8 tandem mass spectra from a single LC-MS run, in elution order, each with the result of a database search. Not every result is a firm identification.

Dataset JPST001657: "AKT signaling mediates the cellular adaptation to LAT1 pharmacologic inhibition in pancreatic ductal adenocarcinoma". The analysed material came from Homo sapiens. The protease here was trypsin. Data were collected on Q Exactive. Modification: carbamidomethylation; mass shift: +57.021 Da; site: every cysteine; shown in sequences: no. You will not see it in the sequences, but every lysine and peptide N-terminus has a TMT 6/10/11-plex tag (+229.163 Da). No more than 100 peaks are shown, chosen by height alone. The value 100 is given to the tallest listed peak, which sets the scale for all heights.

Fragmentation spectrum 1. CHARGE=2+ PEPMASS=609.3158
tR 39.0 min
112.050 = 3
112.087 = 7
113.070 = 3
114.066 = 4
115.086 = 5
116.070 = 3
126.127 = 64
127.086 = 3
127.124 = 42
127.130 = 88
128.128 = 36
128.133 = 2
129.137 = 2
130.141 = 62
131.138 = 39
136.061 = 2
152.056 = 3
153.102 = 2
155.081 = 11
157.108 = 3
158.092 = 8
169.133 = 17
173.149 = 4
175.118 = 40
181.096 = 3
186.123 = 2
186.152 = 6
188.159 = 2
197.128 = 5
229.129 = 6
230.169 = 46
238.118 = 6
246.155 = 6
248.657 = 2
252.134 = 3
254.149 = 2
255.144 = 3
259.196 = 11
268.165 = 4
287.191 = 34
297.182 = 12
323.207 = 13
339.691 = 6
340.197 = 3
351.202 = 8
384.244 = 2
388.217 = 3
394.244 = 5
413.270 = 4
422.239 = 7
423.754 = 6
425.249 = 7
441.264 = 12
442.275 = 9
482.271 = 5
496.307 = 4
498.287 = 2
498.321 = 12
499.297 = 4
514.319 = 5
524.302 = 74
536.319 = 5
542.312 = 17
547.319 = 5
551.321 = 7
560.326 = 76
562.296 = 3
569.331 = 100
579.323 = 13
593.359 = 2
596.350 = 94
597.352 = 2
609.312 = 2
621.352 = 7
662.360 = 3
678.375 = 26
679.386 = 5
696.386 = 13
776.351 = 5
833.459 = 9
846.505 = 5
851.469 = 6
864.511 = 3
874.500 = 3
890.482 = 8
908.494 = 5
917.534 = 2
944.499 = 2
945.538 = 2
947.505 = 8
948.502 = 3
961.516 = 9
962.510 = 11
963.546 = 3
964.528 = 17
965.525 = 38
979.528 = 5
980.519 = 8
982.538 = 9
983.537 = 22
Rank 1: GPGT[Phospho]PGPVAR (confidence 0.99)
Bonds covered: 8 of 9; Protein's organism: Homo sapiens; Stretches of unproven order: P7-V8
Matched peaks:
596.350 y6
127.130 reporter
560.326 precursor-H3PO4(2+)
524.302 b4-H3PO4
126.127 reporter
130.141 reporter
230.169 cleaved tag
127.124 reporter
175.118 y1
131.138 reporter
128.128 reporter
287.191 b1
678.375 b6-H3PO4
169.133 internal-PV-CO
579.323 y6-NH3
441.264 b3
259.196 a1
155.081 internal-PG
442.275 y4
833.459 y9-H3PO4
351.202 internal-PGPV
158.092 y1-NH3
425.249 y4-NH3
422.239 internal-PGPVA
621.352 b5-H3PO4
112.087 Imm-R-NH3
229.129 y2-NH3
246.155 y2
197.128 internal-PV
776.351 b6
679.386 y7-H3PO4
482.271 y5-NH3
413.270 a3
268.165 internal-PVA
499.297 y5
252.134 internal-PGP
874.500 b8-H3PO4
127.086 internal-PG-CO
157.108 y1-H2O
340.197 y7-H3PO4(2+)
597.352 y6 M+1
128.133 reporter
254.149 internal-GPV
945.538 b9-H3PO4
609.312 precursor(2+)
129.137 reporter
384.244 b2

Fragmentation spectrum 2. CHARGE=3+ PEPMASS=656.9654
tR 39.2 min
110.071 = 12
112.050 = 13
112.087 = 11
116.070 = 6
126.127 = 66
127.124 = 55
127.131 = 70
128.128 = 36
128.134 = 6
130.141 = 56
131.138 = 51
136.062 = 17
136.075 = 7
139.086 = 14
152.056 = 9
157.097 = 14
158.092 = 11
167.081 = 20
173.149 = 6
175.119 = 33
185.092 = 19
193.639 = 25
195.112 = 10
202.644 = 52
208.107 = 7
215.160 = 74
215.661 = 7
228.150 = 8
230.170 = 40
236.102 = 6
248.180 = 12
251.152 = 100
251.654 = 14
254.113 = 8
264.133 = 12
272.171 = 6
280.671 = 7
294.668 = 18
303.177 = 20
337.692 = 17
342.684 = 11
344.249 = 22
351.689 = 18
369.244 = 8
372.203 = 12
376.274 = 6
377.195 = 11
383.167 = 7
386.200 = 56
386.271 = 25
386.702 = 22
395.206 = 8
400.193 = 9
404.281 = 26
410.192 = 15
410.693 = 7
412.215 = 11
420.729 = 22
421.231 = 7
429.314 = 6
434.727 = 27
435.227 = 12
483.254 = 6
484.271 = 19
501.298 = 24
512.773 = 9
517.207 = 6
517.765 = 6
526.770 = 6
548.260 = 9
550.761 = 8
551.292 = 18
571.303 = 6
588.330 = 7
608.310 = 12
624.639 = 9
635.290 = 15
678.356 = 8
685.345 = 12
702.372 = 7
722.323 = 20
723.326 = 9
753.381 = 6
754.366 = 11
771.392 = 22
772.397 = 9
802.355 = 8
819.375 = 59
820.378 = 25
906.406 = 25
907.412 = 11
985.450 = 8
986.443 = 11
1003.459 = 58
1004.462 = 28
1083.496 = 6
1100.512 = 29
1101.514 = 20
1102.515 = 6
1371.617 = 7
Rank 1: RN[Deamidated]S[Phospho]NSPPSPSSMNQR (confidence 0.90)
Bonds covered: 11 of 14; Protein's organism: Homo sapiens; Stretches of unproven order: S3-S5, M12-N13
Matched peaks:
251.152 b2(2+)
127.131 reporter
126.127 reporter
819.375 y7
1003.459 y9
130.141 reporter
386.200 b5-H3PO4(2+)
127.124 reporter
131.138 reporter
230.170 cleaved tag
128.128 reporter
175.119 y1
1100.512 y10
1004.462 y9 M+1
434.727 b6-H3PO4(2+)
386.271 b1
820.378 y7 M+1
906.406 y8
193.639 b1(2+)
501.298 b2
386.702 b5-H3PO4(2+) M+1
771.392 b5-H3PO4
167.081 internal-SP-H2O
1101.514 y10 M+1
303.177 y2
722.323 y6
484.271 b2-NH3
185.092 internal-SP
410.192 y7(2+)
635.290 y5
251.654 b2(2+) M+1
157.097 internal-SP-CO
435.227 b6-H3PO4(2+) M+1
907.412 y8 M+1
112.087 Imm-R-NH3
158.092 y1-NH3
342.684 b4-H3PO4(2+)
195.112 internal-PP
723.326 y6 M+1
548.260 y4
400.193 y3-NH3
772.397 b5-H3PO4 M+1
550.761 y10(2+)
985.450 y9-H2O
802.355 y7-NH3
410.693 y7(2+) M+1
517.207 internal-PSSMN
526.770 b8-H3PO4(2+)
1102.515 y10 M+2
1083.496 y10-NH3
128.134 reporter
483.254 b7-H3PO4(2+)

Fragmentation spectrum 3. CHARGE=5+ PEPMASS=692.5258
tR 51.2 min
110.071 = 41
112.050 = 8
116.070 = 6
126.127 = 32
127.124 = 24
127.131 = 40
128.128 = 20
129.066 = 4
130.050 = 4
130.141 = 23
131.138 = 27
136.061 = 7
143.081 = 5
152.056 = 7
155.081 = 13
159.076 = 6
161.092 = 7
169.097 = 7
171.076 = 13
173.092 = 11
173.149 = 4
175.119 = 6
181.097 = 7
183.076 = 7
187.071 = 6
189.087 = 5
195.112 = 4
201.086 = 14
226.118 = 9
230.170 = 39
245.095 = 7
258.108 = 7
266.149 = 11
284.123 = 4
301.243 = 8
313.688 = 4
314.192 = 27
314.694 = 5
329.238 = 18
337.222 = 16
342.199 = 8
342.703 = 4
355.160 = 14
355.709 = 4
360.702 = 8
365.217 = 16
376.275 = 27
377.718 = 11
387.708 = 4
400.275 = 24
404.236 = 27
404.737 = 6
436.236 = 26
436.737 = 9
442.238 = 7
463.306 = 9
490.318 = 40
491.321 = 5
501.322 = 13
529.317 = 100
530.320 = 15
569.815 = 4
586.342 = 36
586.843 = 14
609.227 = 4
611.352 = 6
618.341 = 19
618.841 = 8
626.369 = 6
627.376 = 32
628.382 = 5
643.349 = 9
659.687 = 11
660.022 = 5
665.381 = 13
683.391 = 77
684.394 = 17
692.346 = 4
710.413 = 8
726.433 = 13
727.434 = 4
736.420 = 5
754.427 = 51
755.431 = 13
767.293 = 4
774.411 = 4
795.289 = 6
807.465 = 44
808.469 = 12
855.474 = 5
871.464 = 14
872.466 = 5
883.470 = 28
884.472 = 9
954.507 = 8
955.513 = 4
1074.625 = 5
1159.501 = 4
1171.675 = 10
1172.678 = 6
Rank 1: VAEPGAEATS[Phospho]STGEESGSEHPPAVPM[Oxidation]HNK at M+1 (confidence 0.20); else VAEPGAEAT[Phospho]SSTGEESGSEHPPAVPM[Oxidation]HNK at M+1 (confidence 0.20); else VAEPGAEATSSTGEES[Phospho]GSEHPPAVPM[Oxidation]HNK at M+1 (confidence 0.15); else VAEPGAEATSS[Phospho]TGEESGSEHPPAVPM[Oxidation]HNK at M+1 (confidence 0.15); else something else (confidence 0.30)
The peaks do not settle the modification site.
Matched peaks for the first candidate:
529.317 b3
683.391 b5
754.427 b6
807.465 y5-CH4SO
110.071 Imm-H
127.131 reporter
490.318 y2
230.170 cleaved tag
586.342 y9-CH4SO(2+)
627.376 y3
126.127 reporter
883.470 b7
131.138 reporter
376.275 y1
404.236 y5-CH4SO(2+)
314.192 y3(2+)
436.236 y5(2+)
400.275 b2
127.124 reporter
130.141 reporter
128.128 reporter
618.341 y9(2+)
329.238 b1
684.394 b5 M+1
365.217 internal-PPAV
530.320 b3 M+1
871.464 y5
355.160 internal-AEPG
201.086 internal-AE
586.843 y9-CH4SO(2+) M+1
501.322 a3
726.433 a6
155.081 internal-PG
665.381 b5-H2O
171.076 internal-ST-H2O
755.431 b6 M+1
808.469 y5-CH4SO M+1
173.092 internal-AT
266.149 internal-PPA
1171.675 y9-CH4SO
884.472 b7 M+1
226.118 internal-PGA
436.737 y5(2+) M+1
301.243 a1
954.507 b8
618.841 y9(2+) M+1
710.413 y4-CH4SO
183.076 internal-AE-H2O
169.097 internal-PA
245.095 internal-PM[Oxidation]
161.092 internal-ST-CO
258.108 internal-GAE
404.737 y5-CH4SO(2+) M+1
159.076 internal-TG
1172.678 y9-CH4SO M+1
626.369 b4
187.071 internal-GE
1074.625 y8-CH4SO
855.474 a7
872.466 y5 M+1
189.087 internal-ST
736.420 b6-H2O
314.694 y3(2+) M+1
491.321 y2 M+1
628.382 y3 M+1
284.123 internal-EPG
387.708 y4(2+)
355.709 y4-CH4SO(2+)
727.434 a6 M+1
955.513 b8 M+1
774.411 y4
569.815 y8(2+)
129.066 internal-GA
195.112 internal-PP

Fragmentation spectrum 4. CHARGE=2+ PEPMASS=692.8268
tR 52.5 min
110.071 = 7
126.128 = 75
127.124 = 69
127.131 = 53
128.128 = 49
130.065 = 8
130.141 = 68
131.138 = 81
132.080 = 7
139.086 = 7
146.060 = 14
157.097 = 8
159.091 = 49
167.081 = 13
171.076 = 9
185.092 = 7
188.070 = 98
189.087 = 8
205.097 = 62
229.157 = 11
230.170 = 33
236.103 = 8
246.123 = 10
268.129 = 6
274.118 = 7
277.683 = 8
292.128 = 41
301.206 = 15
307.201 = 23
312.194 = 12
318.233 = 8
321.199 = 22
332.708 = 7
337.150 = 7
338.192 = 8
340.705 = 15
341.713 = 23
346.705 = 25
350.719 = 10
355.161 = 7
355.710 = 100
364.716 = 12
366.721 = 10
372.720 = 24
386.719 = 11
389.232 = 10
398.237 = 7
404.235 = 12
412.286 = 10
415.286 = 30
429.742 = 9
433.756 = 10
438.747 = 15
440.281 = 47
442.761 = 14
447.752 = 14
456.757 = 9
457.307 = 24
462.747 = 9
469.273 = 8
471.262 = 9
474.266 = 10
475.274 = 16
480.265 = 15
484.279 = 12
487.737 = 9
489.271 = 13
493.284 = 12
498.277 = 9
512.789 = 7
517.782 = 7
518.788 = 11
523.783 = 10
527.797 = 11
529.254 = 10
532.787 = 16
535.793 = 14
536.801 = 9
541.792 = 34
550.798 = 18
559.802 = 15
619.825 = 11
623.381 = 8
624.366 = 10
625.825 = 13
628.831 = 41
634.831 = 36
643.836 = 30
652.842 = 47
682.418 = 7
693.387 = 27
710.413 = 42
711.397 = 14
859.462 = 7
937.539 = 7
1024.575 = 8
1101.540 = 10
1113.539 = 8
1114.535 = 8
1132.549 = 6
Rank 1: ARPSS[Phospho]PSTSW (confidence 0.98)
Bonds covered: 4 of 9; Protein's organism: Homo sapiens; Specificity: one end was not made by the enzyme; Stretches of unproven order: P3-T8
Matched peaks:
355.710 b5-H3PO4(2+)
131.138 reporter
126.128 reporter
127.124 reporter
130.141 reporter
205.097 y1
127.131 reporter
159.091 Imm-W
128.128 reporter
440.281 b2-NH3
710.413 b5-H3PO4
292.128 y2
541.792 b9-H3PO4(2+)
230.170 cleaved tag
643.836 precursor-H3PO4(2+)
457.307 b2
301.206 b1
447.752 b7-H3PO4(2+)
404.235 b6-H3PO4(2+)
624.366 b4-NH3
498.277 b8-H3PO4(2+)
487.737 b7-H2O(2+)
623.381 b4-H2O
274.118 y2-H2O

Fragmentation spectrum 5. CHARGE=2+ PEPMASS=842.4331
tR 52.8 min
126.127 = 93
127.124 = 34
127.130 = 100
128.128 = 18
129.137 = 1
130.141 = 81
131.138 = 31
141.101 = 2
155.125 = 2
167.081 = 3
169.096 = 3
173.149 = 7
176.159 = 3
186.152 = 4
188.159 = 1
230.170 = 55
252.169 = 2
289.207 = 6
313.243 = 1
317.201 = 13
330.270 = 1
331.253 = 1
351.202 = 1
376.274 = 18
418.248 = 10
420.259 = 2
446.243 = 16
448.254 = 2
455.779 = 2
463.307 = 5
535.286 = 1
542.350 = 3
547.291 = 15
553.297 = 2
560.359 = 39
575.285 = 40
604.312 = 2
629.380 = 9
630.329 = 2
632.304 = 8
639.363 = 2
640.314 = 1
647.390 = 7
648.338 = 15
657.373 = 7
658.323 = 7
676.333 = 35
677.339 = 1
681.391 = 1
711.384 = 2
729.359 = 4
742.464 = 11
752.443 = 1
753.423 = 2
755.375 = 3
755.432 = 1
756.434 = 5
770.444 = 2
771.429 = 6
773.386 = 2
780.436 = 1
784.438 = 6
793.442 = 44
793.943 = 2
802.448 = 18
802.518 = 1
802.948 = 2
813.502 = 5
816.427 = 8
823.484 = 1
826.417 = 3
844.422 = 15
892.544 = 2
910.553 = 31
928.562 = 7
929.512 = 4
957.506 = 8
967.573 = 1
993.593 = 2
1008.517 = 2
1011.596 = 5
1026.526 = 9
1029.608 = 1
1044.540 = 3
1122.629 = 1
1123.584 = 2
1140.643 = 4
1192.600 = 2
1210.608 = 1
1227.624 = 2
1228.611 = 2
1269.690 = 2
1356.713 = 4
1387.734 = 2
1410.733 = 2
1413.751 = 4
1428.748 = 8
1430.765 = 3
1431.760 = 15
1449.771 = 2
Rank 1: SEETPAIS[Phospho]PSK (confidence 0.99)
Bonds covered: 10 of 10; Protein's organism: Homo sapiens; Specificity: one end was not made by the enzyme; Stretches of unproven order: none
Matched peaks:
127.130 reporter
126.127 reporter
130.141 reporter
230.170 cleaved tag
793.442 precursor-H3PO4(2+)
575.285 b3
560.359 y3
676.333 b4
127.124 reporter
910.553 y7-H3PO4
131.138 reporter
128.128 reporter
376.274 y1
446.243 b2
844.422 b6
547.291 a3
648.338 a4
317.201 b1
742.464 y5-H3PO4
418.248 a2
629.380 y4-H3PO4
1026.526 b8-H3PO4
957.506 b7
816.427 a6
658.323 b4-H2O
289.207 a1
1011.596 y8-H3PO4
463.307 y2
813.502 y6-H3PO4
929.512 a7
1140.643 y9-H3PO4
542.350 y3-H2O
169.096 internal-PA
755.375 b5-H2O
826.417 b6-H2O
773.386 b5
455.779 y7-H3PO4(2+)
1123.584 b9-H3PO4
793.943 precursor-H3PO4(2+) M+1
141.101 internal-PA-CO
1269.690 y10-H3PO4
677.339 b4 M+1
1210.608 b10-H3PO4
129.137 reporter

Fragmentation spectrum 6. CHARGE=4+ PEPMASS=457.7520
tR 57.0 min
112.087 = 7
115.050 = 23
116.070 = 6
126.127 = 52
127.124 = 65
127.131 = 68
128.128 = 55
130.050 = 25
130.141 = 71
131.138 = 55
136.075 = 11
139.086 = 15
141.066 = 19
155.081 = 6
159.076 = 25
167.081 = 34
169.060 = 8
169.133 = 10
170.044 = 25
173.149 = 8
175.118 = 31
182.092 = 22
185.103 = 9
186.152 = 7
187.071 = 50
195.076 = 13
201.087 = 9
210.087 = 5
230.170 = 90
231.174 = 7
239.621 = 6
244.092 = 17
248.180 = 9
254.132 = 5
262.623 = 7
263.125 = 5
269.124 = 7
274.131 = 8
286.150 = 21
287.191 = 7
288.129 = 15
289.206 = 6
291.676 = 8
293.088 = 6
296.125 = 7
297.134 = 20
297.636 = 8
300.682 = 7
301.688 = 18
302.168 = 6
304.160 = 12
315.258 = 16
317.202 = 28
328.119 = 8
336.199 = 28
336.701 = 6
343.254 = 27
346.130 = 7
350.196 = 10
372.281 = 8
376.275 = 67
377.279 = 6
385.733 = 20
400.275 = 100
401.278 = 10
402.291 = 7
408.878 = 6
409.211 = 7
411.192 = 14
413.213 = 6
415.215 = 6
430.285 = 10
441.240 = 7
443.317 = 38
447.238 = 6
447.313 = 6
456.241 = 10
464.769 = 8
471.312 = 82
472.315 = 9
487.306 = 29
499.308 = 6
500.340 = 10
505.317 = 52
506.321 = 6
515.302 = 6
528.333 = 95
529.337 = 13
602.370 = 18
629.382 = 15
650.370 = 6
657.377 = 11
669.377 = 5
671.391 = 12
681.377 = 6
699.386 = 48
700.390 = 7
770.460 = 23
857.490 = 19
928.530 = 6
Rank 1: LGAGEGGEASVS[Dehydrated]PEK (confidence 0.90)
Bonds covered: 12 of 14; Protein's organism: Homo sapiens; Stretches of unproven order: G6-E8
Matched peaks:
400.275 b2
528.333 b4
230.170 cleaved tag
471.312 b3
130.141 reporter
127.131 reporter
376.275 y1
127.124 reporter
128.128 reporter
131.138 reporter
126.127 reporter
505.317 y2
187.071 internal-GE
443.317 a3
167.081 internal-S[Dehydrated]P
487.306 y2-H2O
336.199 y4(2+)
343.254 b1
159.076 internal-AS
770.460 y5
115.050 internal-GG
385.733 y5(2+)
141.066 internal-AS-H2O
857.490 y6
301.688 y3(2+)
602.370 y3
244.092 internal-GEG
315.258 a1
139.086 internal-S[Dehydrated]P-CO
629.382 a5
529.337 b4 M+1
671.391 y4
657.377 b5
500.340 a4
401.278 b2 M+1
201.087 internal-EA
472.315 b3 M+1
464.769 y7(2+)
372.281 a2
169.060 internal-GE-H2O
231.174 cleaved tag M+1
296.125 internal-S[Dehydrated]PE
506.321 y2 M+1
336.701 y4(2+) M+1
377.279 y1 M+1
928.530 y7

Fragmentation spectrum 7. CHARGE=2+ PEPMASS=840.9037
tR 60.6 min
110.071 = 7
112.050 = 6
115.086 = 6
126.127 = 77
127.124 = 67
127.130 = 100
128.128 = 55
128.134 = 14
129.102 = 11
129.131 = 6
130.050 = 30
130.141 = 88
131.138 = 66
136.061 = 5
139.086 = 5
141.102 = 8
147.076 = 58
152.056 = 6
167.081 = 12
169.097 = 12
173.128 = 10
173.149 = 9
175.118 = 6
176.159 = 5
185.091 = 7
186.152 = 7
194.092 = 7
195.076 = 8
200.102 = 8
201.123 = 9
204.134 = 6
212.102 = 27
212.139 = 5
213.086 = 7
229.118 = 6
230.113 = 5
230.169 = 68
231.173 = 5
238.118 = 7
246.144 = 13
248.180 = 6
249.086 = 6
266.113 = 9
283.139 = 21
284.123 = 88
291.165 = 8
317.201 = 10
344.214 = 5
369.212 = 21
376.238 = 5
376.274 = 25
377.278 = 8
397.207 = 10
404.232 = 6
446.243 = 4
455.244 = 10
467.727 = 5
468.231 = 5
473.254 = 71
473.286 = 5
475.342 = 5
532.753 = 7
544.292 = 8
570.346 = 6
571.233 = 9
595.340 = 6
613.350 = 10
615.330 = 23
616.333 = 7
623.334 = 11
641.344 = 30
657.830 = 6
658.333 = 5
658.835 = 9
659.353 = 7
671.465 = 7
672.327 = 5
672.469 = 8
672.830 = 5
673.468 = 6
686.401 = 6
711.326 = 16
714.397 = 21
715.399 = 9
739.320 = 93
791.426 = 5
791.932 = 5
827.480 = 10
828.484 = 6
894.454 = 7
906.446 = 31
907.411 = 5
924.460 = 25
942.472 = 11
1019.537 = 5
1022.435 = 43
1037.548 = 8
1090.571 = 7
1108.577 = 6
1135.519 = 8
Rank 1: SSS[Phospho]PAPADIAQTVQ (confidence 0.95)
Bonds covered: 9 of 13; Protein's organism: Homo sapiens; Specificity: one end was not made by the enzyme; Stretches of unproven order: P4-A5, P6-A7, A10-T12
Matched peaks:
127.130 reporter
739.320 b5
284.123 internal-PAD
130.141 reporter
126.127 reporter
473.254 b3-H3PO4
230.169 cleaved tag
127.124 reporter
131.138 reporter
147.076 y1
128.128 reporter
1022.435 b8
641.344 b5-H3PO4
924.460 b8-H3PO4
711.326 a5
128.134 reporter
246.144 y2
317.201 b1
397.207 internal-PADI
571.233 b3
1037.548 b9-H3PO4
1135.519 b9
404.232 b2
1108.577 b10-H3PO4
229.118 y2-NH3
129.131 reporter
907.411 b7
376.238 a2
231.173 cleaved tag M+1

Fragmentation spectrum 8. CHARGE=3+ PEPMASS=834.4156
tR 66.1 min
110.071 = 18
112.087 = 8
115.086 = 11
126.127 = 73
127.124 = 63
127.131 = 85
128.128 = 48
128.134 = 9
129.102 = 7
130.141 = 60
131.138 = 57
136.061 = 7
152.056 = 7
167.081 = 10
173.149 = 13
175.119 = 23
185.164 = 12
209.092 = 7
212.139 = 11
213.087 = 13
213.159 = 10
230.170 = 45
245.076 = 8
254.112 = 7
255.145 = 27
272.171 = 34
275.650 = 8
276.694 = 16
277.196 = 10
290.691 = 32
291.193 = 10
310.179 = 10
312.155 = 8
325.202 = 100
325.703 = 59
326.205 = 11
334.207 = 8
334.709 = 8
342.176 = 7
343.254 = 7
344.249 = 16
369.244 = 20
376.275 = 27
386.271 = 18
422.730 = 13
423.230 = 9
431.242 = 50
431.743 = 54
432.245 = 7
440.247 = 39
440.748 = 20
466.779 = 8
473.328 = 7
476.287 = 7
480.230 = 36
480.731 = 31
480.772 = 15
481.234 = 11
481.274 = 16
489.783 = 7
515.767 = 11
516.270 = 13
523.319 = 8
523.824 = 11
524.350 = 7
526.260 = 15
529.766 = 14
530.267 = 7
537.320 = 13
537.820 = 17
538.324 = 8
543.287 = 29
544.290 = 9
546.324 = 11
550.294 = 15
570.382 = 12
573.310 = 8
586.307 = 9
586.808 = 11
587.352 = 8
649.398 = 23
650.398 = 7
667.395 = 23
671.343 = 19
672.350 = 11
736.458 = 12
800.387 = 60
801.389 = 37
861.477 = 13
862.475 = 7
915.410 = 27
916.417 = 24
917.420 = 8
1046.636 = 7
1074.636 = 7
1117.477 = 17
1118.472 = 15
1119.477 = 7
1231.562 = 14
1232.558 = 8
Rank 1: RPPS[Phospho]PDVIVLSDNEQPSSPR at M+2 (confidence 0.98)
Bonds covered: 10 of 19; Protein's organism: Homo sapiens; Stretches of unproven order: S4-D6, V9-N13, P16-S18
Matched peaks:
325.202 b4-H3PO4(2+)
127.131 reporter
126.127 reporter
127.124 reporter
800.387 y7
130.141 reporter
325.703 b4-H3PO4(2+) M+1
131.138 reporter
431.743 b6-H3PO4(2+) M+1
431.242 b6-H3PO4(2+)
128.128 reporter
230.170 cleaved tag
801.389 y7 M+1
480.230 b6(2+)
272.171 y2
290.691 b3(2+)
480.731 b6(2+) M+1
543.287 y5
255.145 y2-NH3
649.398 b4-H3PO4
175.119 y1
671.343 y6
386.271 b1
537.820 b8-H3PO4(2+) M+1
481.274 b7-H3PO4(2+) M+1
480.772 b7-H3PO4(2+)
526.260 y5-NH3
529.766 b7(2+)
861.477 b6-H3PO4
537.320 b8-H3PO4(2+)
213.087 internal-PD
185.164 internal-VI-CO
481.234 b6(2+) M+2
586.808 b8(2+) M+1
672.350 y6 M+1
326.205 b4-H3PO4(2+) M+2
291.193 b3(2+) M+1
213.159 internal-VI
544.290 y5 M+1
586.307 b8(2+)
128.134 reporter
312.155 internal-PDV
112.087 Imm-R-NH3
538.324 b8-H3PO4(2+) M+2
862.475 b6-H3PO4 M+1
432.245 b6-H3PO4(2+) M+2
650.398 b4-H3PO4 M+1
530.267 b7(2+) M+1
342.176 y3-NH3